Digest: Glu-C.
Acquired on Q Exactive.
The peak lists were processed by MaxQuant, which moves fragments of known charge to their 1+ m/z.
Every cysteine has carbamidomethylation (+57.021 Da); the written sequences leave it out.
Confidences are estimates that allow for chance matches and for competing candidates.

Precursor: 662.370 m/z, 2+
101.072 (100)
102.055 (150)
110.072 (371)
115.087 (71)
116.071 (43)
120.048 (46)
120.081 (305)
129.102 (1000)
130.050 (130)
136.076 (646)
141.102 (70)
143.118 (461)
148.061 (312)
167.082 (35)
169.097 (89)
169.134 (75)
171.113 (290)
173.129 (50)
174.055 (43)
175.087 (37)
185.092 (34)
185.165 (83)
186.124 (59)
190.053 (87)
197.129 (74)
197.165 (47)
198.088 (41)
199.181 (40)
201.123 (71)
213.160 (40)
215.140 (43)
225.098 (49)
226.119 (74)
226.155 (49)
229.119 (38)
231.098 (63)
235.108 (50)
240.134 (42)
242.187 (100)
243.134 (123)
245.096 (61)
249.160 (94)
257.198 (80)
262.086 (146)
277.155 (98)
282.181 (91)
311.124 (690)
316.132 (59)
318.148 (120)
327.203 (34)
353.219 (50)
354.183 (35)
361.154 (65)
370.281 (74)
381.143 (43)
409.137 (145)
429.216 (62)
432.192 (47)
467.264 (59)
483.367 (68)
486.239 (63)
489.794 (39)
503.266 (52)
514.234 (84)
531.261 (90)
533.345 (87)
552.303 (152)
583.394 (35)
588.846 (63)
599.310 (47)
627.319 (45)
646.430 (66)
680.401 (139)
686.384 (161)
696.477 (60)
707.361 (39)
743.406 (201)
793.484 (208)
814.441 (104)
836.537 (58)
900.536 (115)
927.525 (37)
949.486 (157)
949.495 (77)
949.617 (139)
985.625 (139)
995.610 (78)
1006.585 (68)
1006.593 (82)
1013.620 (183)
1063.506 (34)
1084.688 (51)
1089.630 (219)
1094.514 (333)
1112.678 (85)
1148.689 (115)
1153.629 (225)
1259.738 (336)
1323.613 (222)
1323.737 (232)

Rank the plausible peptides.
GLM(ox)NVLKKIYE
Posterior probability: 99%

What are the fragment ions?
102.06,imm(E)
130.05,y1-H2O
136.08,imm(Y)
143.12,a2
148.06,y1
171.11,b2
311.12,y2
318.15,b3
327.20,internal NVL
361.15,internal M(ox)NV
370.28,internal LKK
432.19,b4
467.26,b5-CH4SO
483.37,internal LKKI
503.27,a5
514.23,b5-NH3
531.26,b5
533.35,internal KKIY
552.30,y4
588.85,b10++
627.32,b6-NH3
680.40,y5
793.48,y6
836.54,b8-CH4SO
900.54,b8
949.62,b9-CH4SO
985.63,a9
995.61,b9-H2O
1006.59,y8
1013.62,b9
1089.63,y9-CH4SO
1112.68,b10-CH4SO
1153.63,y9
1323.74,prec

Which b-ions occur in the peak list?
b2, b3, b4, b5, b8, b9 and b10.

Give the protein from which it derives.
Calcyclin-binding protein (CACYBP, Q9HB71), residues 190 to 200.

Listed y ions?
y1, y2, y4, y5, y6, y8 and y9.